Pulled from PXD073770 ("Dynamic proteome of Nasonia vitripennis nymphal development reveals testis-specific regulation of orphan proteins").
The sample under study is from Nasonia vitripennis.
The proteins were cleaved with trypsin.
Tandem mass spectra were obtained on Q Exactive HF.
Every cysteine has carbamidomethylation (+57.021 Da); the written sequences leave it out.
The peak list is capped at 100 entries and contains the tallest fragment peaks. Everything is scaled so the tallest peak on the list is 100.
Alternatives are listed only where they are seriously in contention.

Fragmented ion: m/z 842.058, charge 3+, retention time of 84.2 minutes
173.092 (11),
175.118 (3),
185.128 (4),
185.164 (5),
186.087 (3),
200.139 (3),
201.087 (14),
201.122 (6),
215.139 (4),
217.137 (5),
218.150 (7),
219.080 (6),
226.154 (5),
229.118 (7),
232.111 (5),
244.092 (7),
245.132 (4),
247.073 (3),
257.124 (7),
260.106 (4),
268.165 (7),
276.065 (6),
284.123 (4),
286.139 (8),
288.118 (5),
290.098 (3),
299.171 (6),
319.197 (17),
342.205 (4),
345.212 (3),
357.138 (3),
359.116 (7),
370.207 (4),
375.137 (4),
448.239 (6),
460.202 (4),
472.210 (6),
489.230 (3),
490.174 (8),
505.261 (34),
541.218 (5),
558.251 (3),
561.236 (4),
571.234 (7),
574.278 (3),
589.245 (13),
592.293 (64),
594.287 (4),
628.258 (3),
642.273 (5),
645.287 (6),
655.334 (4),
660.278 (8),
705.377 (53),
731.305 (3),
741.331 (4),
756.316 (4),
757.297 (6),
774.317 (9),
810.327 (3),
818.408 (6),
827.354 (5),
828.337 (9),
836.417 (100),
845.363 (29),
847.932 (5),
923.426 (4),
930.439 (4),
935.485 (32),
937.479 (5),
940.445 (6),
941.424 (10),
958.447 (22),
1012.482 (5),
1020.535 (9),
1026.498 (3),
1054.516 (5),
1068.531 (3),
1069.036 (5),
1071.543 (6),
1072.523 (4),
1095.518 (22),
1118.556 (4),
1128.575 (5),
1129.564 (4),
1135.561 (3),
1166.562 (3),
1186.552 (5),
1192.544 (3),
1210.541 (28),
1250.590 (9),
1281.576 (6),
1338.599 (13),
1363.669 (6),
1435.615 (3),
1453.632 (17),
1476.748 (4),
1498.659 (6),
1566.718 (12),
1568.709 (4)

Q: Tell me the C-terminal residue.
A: The residue is lysine (K).

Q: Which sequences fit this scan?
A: AESSDVANAILDGADCVMLSGETAK 99%

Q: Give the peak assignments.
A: a2 173.092 | int AI 185.128 | int AN 186.087 | y2-H2O 200.139 | b2 201.087 | y2-NH3 201.122 | int ML-CO 217.137 | y2 218.150 | int LD 229.118 | int CV-CO 232.111 | int DGA 244.092 | int ML 245.132 | int ANA 257.124 | int CV 260.106 | int DC 276.065 | int DVA 286.139 | b3 288.118 | int SSD 290.098 | int NAI 299.171 | y3 319.197 | b4-H2O 357.138 | int DGAD 359.116 | int ANAI 370.207 | y4 448.239 | b5 490.174 | y5 505.261 | b6-H2O 571.234 | y6-H2O 574.278 | b6 589.245 | y6 592.293 | b7-H2O 642.273 | b7 660.278 | y7 705.377 | b8-H2O 756.316 | b8-NH3 757.297 | b8 774.317 | y8-H2O 818.408 | b9-H2O 827.354 | b9-NH3 828.337 | y8 836.417 | b9 845.363 | y9 935.485 | b10-H2O 940.445 | b10-NH3 941.424 | b10 958.447 | y10 1095.518 | b12 1186.552 | y11-H2O 1192.544 | y11 1210.541 | y12 1281.576 | y13 1338.599 | y14-H2O 1435.615 | y14 1453.632 | y15 1566.718